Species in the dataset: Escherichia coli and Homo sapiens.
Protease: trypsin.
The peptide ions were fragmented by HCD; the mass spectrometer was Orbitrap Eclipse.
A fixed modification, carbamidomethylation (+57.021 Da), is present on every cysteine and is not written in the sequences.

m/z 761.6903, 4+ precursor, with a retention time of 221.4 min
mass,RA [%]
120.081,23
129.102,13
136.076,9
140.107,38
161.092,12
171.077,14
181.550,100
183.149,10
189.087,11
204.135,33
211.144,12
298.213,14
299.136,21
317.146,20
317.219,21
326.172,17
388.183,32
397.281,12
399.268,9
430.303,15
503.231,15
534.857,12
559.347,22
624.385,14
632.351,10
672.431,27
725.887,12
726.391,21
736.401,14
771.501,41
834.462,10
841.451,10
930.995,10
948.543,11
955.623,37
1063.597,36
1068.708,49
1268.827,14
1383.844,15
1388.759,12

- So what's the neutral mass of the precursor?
  From (m/z − 1.00728) × 4 we get 3042.732 Da.

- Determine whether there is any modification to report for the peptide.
  Yes. Mods: propionylation on K21.

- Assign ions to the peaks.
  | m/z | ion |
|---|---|
| 204.135 | y(2) |
| 317.219 | y(3) |
| 430.303 | y(4) |
| 559.347 | y(5) |
| 672.431 | y(6) |
| 771.501 | y(7) |
| 955.623 | y(8) |
| 1068.708 | y(9) |
| 534.857 | y(9)++ |
| 1268.827 | y(11) |
| 1383.844 | y(12) |
| 189.087 | b(2) |
| 317.146 | b(3) |
| 388.183 | b(4) |
| 725.887 | b(14)++ |
| 129.102 | y(1)-H2O |
| 171.077 | b(2)-H2O |
| 299.136 | b(3)-H2O |
| 161.092 | a(2) |
| 183.149 | PL-CO internal |
| 211.144 | PL internal |
| 298.213 | LK(prop) internal |
| 326.172 | PLD internal |
| 397.281 | VLK(prop) internal |
| 726.391 | b(14)++ 13C |

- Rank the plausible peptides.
  STQAPLIIRPDSGNPLDTVLK(prop)VLEILGK
Conf.: 90%

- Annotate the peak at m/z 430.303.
  At m/z 430.303: y(4), corresponding to the last 4 residues (ILGK), charge 1+.

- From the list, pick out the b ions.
  b2, b3, b4 and b14.

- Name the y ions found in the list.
  y2, y3, y4, y5, y6, y7, y8, y9, y11 and y12.